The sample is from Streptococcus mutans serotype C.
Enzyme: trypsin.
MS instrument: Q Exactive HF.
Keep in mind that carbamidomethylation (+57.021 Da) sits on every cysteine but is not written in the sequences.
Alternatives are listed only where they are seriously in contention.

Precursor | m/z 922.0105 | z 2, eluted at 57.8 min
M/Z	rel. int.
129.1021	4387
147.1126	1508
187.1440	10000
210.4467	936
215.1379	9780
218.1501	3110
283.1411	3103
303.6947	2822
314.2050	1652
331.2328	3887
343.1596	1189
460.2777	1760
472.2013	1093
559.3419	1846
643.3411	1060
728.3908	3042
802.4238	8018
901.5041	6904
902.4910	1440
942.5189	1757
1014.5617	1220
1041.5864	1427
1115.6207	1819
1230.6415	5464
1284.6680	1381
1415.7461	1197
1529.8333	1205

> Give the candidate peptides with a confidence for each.
1. TLVNGKDTIVGADVEIAK (prob. 0.99)

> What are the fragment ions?
147.1126 y1; 218.1501 y2; 331.2328 y3; 460.2777 y4; 559.3419 y5; 802.4238 y8; 901.5041 y9; 1014.5617 y10; 1115.6207 y11; 1230.6415 y12; 1415.7461 y14; 1529.8333 y15; 215.1379 b2; 314.2050 b3; 728.3908 b7; 942.5189 b9; 1041.5864 b10; 1284.6680 b13; 129.1021 y1-18; 187.1440 a2; 343.1596 VGAD internal